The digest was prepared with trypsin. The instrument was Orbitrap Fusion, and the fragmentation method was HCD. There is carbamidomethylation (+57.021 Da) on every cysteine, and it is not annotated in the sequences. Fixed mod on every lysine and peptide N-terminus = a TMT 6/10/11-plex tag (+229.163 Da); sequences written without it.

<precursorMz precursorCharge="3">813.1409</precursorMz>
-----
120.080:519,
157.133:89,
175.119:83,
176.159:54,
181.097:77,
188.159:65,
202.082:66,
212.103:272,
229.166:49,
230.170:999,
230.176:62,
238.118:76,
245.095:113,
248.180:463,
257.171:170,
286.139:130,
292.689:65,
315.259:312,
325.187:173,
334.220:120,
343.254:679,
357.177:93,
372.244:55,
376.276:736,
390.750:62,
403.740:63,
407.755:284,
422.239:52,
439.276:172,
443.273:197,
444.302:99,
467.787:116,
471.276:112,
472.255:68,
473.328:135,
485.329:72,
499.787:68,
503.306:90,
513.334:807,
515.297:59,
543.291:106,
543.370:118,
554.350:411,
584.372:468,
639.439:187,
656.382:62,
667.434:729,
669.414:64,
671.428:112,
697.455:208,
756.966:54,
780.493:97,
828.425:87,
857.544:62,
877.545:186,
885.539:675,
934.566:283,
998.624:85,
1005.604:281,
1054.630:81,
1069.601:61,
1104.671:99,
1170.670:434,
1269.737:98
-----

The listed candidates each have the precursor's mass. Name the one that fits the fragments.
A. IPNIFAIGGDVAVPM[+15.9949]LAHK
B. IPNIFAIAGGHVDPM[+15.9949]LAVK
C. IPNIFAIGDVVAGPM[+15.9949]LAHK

IPNIFAIGDVVAGPM[+15.9949]LAHK (C). Matched b and y ions: 12 for A, 6 for B and 16 for C.

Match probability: 99%
Peak identities: 120.080 [imm. F]; 212.103 [internal PN]; 230.170 [tag ion]; 245.095 [internal PM[+15.9949]]; 257.171 [y2 2+]; 286.139 [internal IGD]; 292.689 [y3 2+]; 315.259 [a1]; 325.187 [internal PNI]; 343.254 [b1]; 357.177 [internal AIGD]; 376.276 [y1]; 439.276 [y6-CH4SO 2+]; 467.787 [y7-CH4SO 2+]; 471.276 [y6 2+]; 472.255 [internal PNIF]; 499.787 [y7 2+]; 513.334 [y2]; 543.291 [internal PNIFA]; 554.350 [b3]; 584.372 [y3]; 639.439 [a4]; 667.434 [b4]; 697.455 [y4]; 780.493 [y5-CH4SO]; 857.544 [a6]; 877.545 [y6-CH4SO]; 885.539 [b6]; 934.566 [y7-CH4SO]; 998.624 [b7]; 1005.604 [y8-CH4SO]; 1069.601 [y8]; 1104.671 [y9-CH4SO]; 1170.670 [b9]; 1269.737 [b10]